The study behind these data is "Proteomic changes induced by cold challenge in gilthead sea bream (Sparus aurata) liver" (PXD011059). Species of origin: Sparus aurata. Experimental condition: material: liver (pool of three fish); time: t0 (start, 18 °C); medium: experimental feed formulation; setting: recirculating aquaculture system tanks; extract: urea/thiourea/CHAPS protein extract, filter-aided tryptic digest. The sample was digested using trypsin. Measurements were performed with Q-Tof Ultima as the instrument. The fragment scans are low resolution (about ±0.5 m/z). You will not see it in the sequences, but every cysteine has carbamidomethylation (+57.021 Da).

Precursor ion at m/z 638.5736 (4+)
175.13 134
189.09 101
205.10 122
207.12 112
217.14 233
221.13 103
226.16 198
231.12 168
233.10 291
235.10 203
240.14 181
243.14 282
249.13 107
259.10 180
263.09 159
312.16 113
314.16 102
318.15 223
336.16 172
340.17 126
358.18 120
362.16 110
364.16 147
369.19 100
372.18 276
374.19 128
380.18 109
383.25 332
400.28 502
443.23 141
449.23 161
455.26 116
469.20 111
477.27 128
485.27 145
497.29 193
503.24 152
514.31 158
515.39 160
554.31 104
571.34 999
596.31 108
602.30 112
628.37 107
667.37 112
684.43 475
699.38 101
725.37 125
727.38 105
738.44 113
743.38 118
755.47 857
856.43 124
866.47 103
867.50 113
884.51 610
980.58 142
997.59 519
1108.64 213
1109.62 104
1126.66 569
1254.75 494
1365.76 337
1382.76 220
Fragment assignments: 175.13 -> y1; 189.09 -> b2; 318.15 -> b3-18; 336.16 -> b3; 383.25 -> y3-17; 400.28 -> y3; 497.29 -> y4-17; 514.31 -> y4; 554.31 -> y5-17; 571.34 -> y5; 667.37 -> y6-17; 684.43 -> y6; 699.38 -> b6; 738.44 -> y7-17; 755.47 -> y7; 866.47 -> y8-18; 867.50 -> y8-17; 884.51 -> y8; 980.58 -> y9-17; 997.59 -> y9; 1108.64 -> y19^2+ or y10-18; 1126.66 -> y10; 1254.75 -> y11; 1365.76 -> y12-17; 1382.76 -> y12
Likeliest peptide: TSFTMMIEEVQKELEALGNPKR, 99%
Calculated mass: 2550.2822 Da; Share of listed intensity explained: 58%; Backbone bonds with an ion: 14 of 21; Protein match: Isochorismatase domain containing 2 (ISOC2, A0A671WEM9); Taxon: Sparus aurata; Residues whose order the peaks leave open: T1-S2, T4-M6, I7-V10, P20-K21